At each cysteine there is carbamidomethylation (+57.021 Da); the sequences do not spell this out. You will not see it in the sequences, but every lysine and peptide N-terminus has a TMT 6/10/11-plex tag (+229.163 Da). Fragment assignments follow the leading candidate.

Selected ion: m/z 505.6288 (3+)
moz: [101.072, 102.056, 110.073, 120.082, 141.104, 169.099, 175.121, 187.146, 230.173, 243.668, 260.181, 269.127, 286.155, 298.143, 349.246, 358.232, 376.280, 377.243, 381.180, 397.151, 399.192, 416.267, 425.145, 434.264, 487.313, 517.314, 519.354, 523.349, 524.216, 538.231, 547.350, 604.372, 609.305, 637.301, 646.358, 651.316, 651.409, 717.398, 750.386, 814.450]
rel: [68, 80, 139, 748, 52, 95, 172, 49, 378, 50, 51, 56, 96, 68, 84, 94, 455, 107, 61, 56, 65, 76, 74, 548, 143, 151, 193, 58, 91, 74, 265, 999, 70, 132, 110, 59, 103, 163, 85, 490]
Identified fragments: y(1) +R at 175.121; y(3) +IQ at 416.267; y(4) +T at 517.314; y(5) +E at 646.358; y(6) +A at 717.398; y(7) +P at 814.450; b(1) +F at 377.243; b(2) +G at 434.264; b(3) +I at 547.350; b(4) +G at 604.372; y(2)-NH3 at 286.155; a(1) at 349.246; a(3) at 519.354; internal PA-CO at 141.104; internal PA at 169.099; internal PAE at 298.143; internal PAET at 399.192; Q immonium at 101.072; E immonium at 102.056; F immonium at 120.082; tag ion at 230.173
Assignment: FGIGPPAETIQR - 99%
Elemental formula: C66[13C]4H112N17[15N]O19
Precursor mass error: +12.5 ppm
Share of listed intensity explained: 72%
Observed mass: 1513.865 Da
Order not shown by the fragments: I10-Q11

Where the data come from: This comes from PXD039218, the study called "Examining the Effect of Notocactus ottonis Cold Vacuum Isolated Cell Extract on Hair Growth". For digestion, trypsin was used. Note that the data were acquired on Q Exactive with HCD fragmentation.